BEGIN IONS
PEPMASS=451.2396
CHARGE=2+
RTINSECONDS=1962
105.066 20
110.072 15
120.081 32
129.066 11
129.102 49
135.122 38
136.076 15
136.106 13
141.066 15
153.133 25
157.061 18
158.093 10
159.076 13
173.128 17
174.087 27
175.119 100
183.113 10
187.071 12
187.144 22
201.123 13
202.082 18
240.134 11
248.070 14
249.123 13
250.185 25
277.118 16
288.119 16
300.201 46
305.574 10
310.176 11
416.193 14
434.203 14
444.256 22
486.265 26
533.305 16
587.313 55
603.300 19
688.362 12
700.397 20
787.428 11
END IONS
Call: NSLSSIM[Oxidation]K[Label:13C(6)] 99%
Theoretical neutral mass: 900.4682 Da; Precursor error: -3.9 ppm; Explained intensity: 24%; Protein's organism: Mus musculus; Order not shown by the fragments: S4-M7
Marked peaks:
153.133 → y1
587.313 → y5
700.397 → y6
787.428 → y7
202.082 → b2
135.122 → y1-H2O
136.106 → y1-NH3
174.087 → a2

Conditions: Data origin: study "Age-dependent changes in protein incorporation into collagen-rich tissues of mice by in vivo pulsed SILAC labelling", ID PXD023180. Organism of origin: Mus musculus. Experimental condition: treatment: pulsed SILAC heavy lysine diet. Peptides were produced with trypsin as the protease. Precursor fragmentation: HCD.